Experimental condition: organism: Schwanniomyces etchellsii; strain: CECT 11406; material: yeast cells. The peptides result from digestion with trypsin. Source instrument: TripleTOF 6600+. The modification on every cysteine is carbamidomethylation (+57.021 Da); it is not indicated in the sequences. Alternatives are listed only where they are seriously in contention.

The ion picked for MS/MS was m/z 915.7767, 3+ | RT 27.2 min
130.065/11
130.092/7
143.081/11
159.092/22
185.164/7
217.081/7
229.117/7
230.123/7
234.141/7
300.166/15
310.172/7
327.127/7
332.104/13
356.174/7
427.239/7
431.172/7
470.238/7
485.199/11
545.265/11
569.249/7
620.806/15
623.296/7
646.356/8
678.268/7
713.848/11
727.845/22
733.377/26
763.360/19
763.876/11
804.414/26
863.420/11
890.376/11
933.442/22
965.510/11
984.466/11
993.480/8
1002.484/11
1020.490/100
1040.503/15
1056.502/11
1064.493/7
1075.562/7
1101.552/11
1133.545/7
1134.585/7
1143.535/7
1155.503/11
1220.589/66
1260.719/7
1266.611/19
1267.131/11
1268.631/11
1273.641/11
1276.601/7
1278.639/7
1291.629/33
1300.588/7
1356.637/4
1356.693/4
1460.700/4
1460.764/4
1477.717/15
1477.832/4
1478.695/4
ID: HKWGNTQTSDLWASLSEASGEDVVK (prob. 90%)
Modifications: none; Elemental formula: C119H181N33O42; Theoretical neutral mass: 2744.3042 Da; Intensity explained: 54%; Bonds covered: 11 of 24; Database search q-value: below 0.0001; Observed mass: 2744.308 Da; Residues the ladder does not order: H1-N5, T6-S9, S14-L15, S19-E21, D22-K25
Ion assignments:
m/z 1020.490: y10
m/z 1220.589: y12
m/z 1291.629: y13
m/z 733.377: y7
m/z 804.414: y8
m/z 159.092: Imm-W
m/z 727.845: b12^2+
m/z 933.442: y9
m/z 763.360: b13^2+
m/z 1040.503: b9
m/z 1477.717: y14
m/z 1002.484: y10-H2O
m/z 863.420: b15^2+
m/z 1155.503: b10
m/z 1273.641: y13-H2O
m/z 217.081: int. SE
m/z 229.117: int. DL
m/z 569.249: b10-H2O^2+
m/z 623.296: b5
m/z 1143.535: b21^2+
m/z 1460.700: y14-NH3